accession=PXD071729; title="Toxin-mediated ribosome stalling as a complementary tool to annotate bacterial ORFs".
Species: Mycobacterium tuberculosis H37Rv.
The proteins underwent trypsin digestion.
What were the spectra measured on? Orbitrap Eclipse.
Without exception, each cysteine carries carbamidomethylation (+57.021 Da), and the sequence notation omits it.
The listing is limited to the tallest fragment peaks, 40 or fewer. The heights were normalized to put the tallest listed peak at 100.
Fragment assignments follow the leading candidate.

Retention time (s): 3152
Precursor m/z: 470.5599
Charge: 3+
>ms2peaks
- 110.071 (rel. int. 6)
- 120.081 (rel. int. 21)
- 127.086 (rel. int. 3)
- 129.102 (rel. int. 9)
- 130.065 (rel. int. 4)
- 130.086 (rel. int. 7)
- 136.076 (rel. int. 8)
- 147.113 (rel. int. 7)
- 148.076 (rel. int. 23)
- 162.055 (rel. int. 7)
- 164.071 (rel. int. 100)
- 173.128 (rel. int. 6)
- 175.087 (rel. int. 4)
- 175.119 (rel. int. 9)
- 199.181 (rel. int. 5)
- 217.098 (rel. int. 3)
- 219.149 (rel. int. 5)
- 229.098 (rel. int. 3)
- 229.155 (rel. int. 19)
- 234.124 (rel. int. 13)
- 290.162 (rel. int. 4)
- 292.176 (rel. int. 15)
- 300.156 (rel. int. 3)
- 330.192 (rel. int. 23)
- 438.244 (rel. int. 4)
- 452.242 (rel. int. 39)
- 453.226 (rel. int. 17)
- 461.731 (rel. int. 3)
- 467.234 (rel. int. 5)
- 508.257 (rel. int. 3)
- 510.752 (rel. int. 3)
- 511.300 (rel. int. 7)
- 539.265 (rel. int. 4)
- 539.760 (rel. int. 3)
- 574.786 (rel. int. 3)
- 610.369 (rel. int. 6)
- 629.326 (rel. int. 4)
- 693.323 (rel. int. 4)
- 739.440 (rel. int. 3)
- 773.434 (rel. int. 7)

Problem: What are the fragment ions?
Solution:
imm(H)	110.071
imm(F)	120.081
y1-H2O	129.102
y1-NH3	130.086
imm(Y)	136.076
y1	147.113
a2	234.124
y7++	467.234
y8++	510.752
y4	511.300
y9++	539.265
y10++	574.786
y5	610.369
y6	773.434

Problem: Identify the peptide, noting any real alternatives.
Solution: NFAGSCYVHVQK
Confidence: 99%